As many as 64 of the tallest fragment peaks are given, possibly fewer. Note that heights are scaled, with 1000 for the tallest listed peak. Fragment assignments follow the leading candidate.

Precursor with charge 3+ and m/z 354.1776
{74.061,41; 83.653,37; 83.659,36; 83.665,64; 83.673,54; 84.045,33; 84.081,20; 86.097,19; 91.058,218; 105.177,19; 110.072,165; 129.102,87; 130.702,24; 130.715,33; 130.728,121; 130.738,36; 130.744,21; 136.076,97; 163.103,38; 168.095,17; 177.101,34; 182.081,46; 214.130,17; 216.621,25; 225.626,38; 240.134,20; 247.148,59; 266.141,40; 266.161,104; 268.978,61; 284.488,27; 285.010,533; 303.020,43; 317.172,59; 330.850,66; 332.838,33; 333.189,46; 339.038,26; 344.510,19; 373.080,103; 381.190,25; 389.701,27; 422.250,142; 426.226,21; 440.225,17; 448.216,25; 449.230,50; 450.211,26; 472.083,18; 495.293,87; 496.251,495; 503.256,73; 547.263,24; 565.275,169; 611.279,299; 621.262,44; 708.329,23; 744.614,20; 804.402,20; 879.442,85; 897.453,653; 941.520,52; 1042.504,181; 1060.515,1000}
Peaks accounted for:
- parent, 1060.515
- y4, 496.251
- y5, 611.279
- b5, 565.275
- Imm-H, 110.072
- b2, 266.161
- Imm-Y, 136.076
- b8, 879.442
- y1, 182.081
- Imm-T, 74.061
- b4^2, 225.626
- b3^2, 177.101
- b7^2, 389.701
- b7-NH3^2, 381.190
- b4-H2O^2, 216.621
- b5-H2O, 547.263
- y6, 708.329
- Imm-K-NH3, 84.081
- b3-H2O^2, 168.095
- b8^2, 440.225
Top candidate: HKSPDGRTY
Reliability: 0.99
PTMs: none | Formula: C45H69N15O15 | Calculated monoisotopic mass: 1059.5098 Da | Precursor error: +1.1 ppm | Intensity explained: 45% | From protein: Pre-mRNA-processing factor 40 homolog A (PRPF40A, O75400) | Order not fixed by the main ion series: H1-K2, G6-R7

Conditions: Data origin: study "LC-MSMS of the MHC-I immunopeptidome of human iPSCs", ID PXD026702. This one is from Homo sapiens. The peptides were measured without protease digestion. Which instrument? Q Exactive HF.